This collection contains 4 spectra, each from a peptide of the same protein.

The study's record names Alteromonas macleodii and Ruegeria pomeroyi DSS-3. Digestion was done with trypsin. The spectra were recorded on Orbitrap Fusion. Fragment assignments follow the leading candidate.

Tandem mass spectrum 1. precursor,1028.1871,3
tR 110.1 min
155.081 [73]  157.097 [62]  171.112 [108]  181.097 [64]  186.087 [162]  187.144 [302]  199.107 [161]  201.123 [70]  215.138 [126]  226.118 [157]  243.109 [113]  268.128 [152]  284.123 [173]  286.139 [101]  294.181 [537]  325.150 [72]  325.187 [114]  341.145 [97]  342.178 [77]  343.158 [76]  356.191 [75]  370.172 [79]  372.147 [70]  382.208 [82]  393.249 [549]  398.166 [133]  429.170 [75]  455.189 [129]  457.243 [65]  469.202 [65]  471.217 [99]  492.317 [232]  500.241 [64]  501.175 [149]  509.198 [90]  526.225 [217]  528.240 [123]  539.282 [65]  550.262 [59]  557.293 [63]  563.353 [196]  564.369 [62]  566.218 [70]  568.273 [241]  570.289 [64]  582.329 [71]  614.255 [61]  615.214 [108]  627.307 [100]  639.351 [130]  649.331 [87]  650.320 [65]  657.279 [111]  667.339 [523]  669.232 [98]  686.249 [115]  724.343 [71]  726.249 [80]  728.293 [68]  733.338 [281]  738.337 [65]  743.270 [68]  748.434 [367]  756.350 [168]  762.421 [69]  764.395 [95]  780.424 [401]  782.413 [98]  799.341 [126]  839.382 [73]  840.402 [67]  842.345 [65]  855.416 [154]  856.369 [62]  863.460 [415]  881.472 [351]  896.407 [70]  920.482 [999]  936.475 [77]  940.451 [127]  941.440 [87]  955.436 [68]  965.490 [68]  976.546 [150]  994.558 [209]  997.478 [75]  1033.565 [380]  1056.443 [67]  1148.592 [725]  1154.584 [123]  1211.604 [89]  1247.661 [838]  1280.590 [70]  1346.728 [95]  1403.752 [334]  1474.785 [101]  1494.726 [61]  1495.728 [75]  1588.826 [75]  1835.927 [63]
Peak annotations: y2 294.181, y3 393.249, y4 492.317, y5 563.353, y7 748.434, y8 863.460, y9 920.482, y10 1033.565, y11 1148.592, y12 1247.661, y13 1346.728, y14 1403.752, y15 1474.785, y16 1588.826, y19^2+ 936.475, b2 215.138, b6 557.293, b9 881.472, b10 994.558, b11 1154.584, b12 1211.604, b15 1494.726, b6-H2O 539.282, b8-H2O 764.395, b10-H2O 976.546, a2 187.144, int. GP 155.081, int. GV 157.097, int. IG 171.112, int. PT-H2O 181.097, int. NA 186.087, int. PT 199.107, int. PQ 226.118, int. NAG 243.109, int. PTS-H2O 268.128, int. PGE 284.123, int. PTS 286.139, int. PQV 325.187, int. GPGE 341.145, int. NAGV 342.178, int. PTSG 343.158, int. GQAV 356.191, int. SGPQ 370.172, int. GPQV 382.208, int. PGEN 398.166, int. PGENA 469.202, int. PGENAG 526.225, int. PTSGPQ 568.273, b15 13C 1495.728
Proposed peptide: TLPTSGPQVIC(cam)GPGENAGVVDIGDGQAVVFK
Match confidence: secure
Other possibilities: none

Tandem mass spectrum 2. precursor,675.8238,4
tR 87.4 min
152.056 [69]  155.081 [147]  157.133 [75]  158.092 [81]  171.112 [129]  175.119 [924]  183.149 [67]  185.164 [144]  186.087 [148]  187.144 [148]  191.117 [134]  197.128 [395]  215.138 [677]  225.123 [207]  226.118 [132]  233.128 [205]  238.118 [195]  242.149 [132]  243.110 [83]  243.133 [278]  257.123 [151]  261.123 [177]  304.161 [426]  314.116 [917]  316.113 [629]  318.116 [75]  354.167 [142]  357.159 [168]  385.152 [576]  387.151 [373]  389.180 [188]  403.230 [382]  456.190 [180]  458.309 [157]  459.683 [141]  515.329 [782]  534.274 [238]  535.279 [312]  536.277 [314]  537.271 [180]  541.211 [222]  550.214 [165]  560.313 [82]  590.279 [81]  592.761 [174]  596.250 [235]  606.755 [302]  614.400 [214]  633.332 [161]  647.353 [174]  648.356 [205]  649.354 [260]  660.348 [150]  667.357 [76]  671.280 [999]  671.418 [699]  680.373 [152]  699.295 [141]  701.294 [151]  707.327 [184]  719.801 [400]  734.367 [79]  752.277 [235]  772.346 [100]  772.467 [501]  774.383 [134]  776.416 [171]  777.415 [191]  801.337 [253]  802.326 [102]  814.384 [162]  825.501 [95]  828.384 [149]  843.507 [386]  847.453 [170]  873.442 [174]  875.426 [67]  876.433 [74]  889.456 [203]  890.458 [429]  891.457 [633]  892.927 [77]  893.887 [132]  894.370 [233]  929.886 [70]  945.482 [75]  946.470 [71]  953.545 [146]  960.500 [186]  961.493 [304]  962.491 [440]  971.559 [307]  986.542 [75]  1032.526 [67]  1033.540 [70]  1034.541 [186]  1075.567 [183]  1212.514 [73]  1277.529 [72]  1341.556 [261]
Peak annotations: y1 175.119, y4 458.309, y5 515.329, y6 614.400, y7 671.418, y8 772.467, y9 843.507, y11 971.559, y14^2+ 680.373, b6 752.277, b9^2+ 550.214, b10 1212.514, b10^2+ 606.755, b11 1341.556, b11^2+ 671.280, b12^2+ 719.801, b13^2+ 801.337, b15^2+ 893.887, b15^3+ 596.250, y1-NH3 158.092, y9-H2O 825.501, y11-H2O 953.545, y20-H2O^2+ 1034.541, b8-H2O^2+ 459.683, b9-H2O^2+ 541.211, int. QGA 257.123, int. PYQ 389.180, int. PSYIE 590.279
Proposed peptide: M(ox)ESHNHPSYIEPYQGAATGVGGILR
Match confidence: secure
Other possibilities: none

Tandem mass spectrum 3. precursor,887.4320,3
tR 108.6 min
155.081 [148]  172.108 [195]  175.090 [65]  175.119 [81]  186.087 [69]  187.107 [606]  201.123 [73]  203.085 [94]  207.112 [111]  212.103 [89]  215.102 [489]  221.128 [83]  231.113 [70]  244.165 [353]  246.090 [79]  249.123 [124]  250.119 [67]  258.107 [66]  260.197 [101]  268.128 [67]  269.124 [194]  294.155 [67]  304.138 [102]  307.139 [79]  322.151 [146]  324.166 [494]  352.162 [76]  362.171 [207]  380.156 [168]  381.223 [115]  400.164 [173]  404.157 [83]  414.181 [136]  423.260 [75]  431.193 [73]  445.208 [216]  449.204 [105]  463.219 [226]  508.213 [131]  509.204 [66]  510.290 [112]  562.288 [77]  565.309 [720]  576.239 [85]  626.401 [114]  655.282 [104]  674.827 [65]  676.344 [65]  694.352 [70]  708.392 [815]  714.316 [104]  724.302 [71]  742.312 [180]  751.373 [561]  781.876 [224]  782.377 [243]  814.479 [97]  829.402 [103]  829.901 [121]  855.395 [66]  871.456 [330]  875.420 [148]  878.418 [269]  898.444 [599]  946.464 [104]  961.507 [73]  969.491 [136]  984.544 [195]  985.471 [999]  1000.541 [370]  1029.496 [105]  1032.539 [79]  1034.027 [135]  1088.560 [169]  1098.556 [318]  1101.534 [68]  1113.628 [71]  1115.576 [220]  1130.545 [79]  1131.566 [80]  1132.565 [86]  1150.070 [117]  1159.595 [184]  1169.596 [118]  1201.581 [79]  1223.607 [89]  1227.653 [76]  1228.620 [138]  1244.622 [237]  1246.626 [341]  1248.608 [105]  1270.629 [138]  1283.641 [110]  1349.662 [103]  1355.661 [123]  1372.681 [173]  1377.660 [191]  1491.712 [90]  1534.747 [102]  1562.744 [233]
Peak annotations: y2 244.165, y3 381.223, y5 565.309, y6 694.352, y7 751.373, y8 898.444, y9 985.471, y10 1098.556, y11 1169.596, y12 1283.641, y20^2+ 1034.027, y22^2+ 1150.070, y23^2+ 1223.607, b2 215.102, b3 362.171, b4 463.219, b8 878.418, b10 1088.560, b11 1159.595, b12 1246.626, b13 1377.660, b14 1491.712, b15 1562.744, b15^2+ 781.876, y6-H2O 676.344, b4-H2O 445.208, b12-H2O 1228.620, b16-NH3^2+ 829.901, b18-H2O^2+ 946.464, a2 187.107, a13 1349.662, a15 1534.747, int. NA 186.087, int. LS 201.123, int. FT-CO 221.128, int. FT-H2O 231.113, int. MN 246.090, int. FT 249.123, int. PSH-H2O 304.138, int. PSH 322.151, int. ASMN 404.157, int. FGEP 431.193, b15^2+ 13C 782.377
Proposed peptide: DVFTMGARPIASMNALSFGEPSHPK
Match confidence: probable
Other possibilities: none
Probably mixed in: GGPGMQEMLYPTSYLK (2+), giving b3 212.103, y2 260.197, b4 269.124, b5 400.164, y3 423.260, y4 510.290, y6 708.392, y7 871.456, y8 984.544, y9 1115.576, y10 1244.622, y11 1372.681

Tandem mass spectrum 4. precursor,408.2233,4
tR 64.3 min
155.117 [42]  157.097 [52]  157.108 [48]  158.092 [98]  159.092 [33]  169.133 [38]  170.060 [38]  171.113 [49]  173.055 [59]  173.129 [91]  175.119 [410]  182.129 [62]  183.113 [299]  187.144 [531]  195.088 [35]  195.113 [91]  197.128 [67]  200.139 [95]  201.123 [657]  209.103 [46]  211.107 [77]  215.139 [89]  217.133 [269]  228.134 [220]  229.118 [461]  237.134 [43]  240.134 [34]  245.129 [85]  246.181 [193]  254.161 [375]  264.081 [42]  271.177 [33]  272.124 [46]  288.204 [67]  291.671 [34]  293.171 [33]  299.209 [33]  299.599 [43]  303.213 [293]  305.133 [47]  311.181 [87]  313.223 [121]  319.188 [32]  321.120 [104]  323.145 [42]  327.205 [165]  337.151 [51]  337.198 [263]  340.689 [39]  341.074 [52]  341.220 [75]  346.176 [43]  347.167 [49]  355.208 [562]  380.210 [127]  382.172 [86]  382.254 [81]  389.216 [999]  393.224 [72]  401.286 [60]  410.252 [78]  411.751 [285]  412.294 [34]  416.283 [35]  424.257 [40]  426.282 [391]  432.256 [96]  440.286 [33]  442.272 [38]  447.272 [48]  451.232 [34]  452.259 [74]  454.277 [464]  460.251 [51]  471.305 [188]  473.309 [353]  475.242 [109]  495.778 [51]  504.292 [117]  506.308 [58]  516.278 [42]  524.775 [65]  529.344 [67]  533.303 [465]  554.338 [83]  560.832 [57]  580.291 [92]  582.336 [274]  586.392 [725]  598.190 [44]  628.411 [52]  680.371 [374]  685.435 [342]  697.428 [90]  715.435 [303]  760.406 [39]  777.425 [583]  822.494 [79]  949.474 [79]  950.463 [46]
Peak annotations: y1 175.119, y2 303.213, y3 432.256, y4 533.303, y5 680.371, y5^2+ 340.689, y6 777.425, y6^2+ 389.216, y8 949.474, y8^2+ 475.242, y9^2+ 524.775, b2 254.161, b3 355.208, b4 454.277, b5 582.336, b5^2+ 291.671, y1-H2O 157.108, y1-NH3 158.092, y4-NH3 516.278, y6-H2O^2+ 380.210, y10-NH3^2+ 580.291, b2-NH3 237.134, b3-H2O 337.198, a4 426.282, a5 554.338, int. VGD 272.124, int. VQV 327.205, int. PFT 346.176
Proposed peptide: RPTVQVGDPFTEKR
Match confidence: secure
Other possibilities: none
Probably mixed in: TLNAHGVQLIR (3+), giving b2 215.139, y2 288.204, y3 401.286, y4 529.344, y5 628.411, y6 685.435, y7 822.494

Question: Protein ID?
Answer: Phosphoribosylformylglycinamidine synthase subunit PurL (purL, Q5LS98, Ruegeria pomeroyi).

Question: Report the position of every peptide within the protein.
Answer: TLPTSGPQVICGPGENAGVVDIGDGQAVVFK (59-89), MESHNHPSYIEPYQGAATGVGGILR (90-114), DVFTMGARPIASMNALSFGEPSHPK (115-139), RPTVQVGDPFTEKR (234-247).

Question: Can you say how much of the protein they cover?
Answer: Sequence coverage is 13% (95 of 719 residues).